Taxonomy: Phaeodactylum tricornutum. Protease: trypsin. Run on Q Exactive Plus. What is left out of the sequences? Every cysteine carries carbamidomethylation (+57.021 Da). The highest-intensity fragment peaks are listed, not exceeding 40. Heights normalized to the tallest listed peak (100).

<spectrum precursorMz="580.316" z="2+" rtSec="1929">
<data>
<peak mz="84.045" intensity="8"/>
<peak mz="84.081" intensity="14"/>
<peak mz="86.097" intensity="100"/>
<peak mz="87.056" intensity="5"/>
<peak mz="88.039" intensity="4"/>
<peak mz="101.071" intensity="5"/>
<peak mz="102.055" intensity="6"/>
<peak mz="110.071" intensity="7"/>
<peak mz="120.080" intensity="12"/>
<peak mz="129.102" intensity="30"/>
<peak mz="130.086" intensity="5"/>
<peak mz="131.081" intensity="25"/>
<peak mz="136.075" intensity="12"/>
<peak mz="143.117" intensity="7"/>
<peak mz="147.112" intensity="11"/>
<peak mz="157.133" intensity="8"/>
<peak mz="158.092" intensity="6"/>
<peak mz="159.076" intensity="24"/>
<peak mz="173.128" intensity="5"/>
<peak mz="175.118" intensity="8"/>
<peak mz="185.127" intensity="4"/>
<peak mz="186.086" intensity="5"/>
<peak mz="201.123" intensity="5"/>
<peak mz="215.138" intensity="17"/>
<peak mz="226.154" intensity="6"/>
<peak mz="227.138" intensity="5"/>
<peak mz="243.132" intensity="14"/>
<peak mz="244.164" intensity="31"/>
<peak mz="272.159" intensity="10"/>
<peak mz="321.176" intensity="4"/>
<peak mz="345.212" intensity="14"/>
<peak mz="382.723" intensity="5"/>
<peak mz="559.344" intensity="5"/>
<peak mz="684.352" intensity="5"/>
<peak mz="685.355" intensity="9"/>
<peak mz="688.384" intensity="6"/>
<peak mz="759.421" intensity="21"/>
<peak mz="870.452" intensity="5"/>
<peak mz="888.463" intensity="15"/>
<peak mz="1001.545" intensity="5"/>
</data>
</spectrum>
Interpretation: SALEAETLTPK - confident
Molecular formula: C50H86N12O19; Matched intensity: 79%; Bond coverage: 8 of 10; From protein: Uncharacterized protein (PTTT1_LOCUS13886, A0A8J9X509); Location: 212-222; Taxon: Phaeodactylum tricornutum; Order not shown by the fragments: S1-A2, T7-L8
Labelled peaks: Imm-E-H2O = 84.045 | Imm-K-NH3 = 84.081 | Imm-L/I = 86.097 | Imm-E = 102.055 | y1-H2O = 129.102 | y1-NH3 = 130.086 | a2 = 131.081 | y1 = 147.112 | AL-CO internal = 157.133 | b2 = 159.076 | AL internal = 185.127 | TL internal = 215.138 | y2-H2O = 226.154 | y2-NH3 = 227.138 | LE internal = 243.132 | y2 = 244.164 | b3 = 272.159 | y3 = 345.212 | y5 = 559.344 | y6 = 688.384 | y7 = 759.421 | y8-H2O = 870.452 | y8 = 888.463 | y9 = 1001.545